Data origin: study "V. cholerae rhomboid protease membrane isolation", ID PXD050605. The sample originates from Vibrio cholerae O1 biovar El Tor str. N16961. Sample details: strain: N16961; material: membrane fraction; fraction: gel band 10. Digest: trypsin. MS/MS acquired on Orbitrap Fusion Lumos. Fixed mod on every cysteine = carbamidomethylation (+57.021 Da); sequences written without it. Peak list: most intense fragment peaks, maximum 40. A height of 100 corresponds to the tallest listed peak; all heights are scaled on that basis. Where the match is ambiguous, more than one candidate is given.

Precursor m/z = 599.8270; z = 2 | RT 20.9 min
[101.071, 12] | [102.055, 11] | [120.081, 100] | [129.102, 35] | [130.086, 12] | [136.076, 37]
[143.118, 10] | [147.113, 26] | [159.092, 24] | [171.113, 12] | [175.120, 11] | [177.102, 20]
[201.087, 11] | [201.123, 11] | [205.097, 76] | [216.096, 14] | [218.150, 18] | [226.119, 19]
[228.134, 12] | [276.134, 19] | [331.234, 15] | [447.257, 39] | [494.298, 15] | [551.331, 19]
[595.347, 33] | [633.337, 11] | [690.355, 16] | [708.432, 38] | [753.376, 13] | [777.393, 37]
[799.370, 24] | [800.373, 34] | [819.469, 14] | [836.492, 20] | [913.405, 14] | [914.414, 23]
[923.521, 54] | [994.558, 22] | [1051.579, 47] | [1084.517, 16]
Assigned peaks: y1 = 147.113 | y2 = 218.150 | y3 = 331.234 | y4 = 494.298 | y5 = 595.347 | y6 = 708.432 | y7 = 836.492 | y8 = 923.521 | y9 = 994.558 | y10 = 1051.579 | b2 = 205.097 | b3 = 276.134 | y1-H2O = 129.102 | y1-NH3 = 130.086 | y2-NH3 = 201.123 | y7-NH3 = 819.469 | a2 = 177.102 | int SQ = 216.096 | imm. Q = 101.071 | imm. F = 120.081 | imm. Y = 136.076
Candidate: FGASQLTYLAK (confidence 99%)
Modified residues: none | Monoisotopic mass: 1197.6394 Da | Mass error: +0.1 ppm | Share of listed intensity explained: 64% | Bonds covered: 10 of 10 | Source protein: PilZ domain-containing protein (VC_1885, Q9KQW3) | Neutral mass: 1197.639 Da | Order taken from the database: none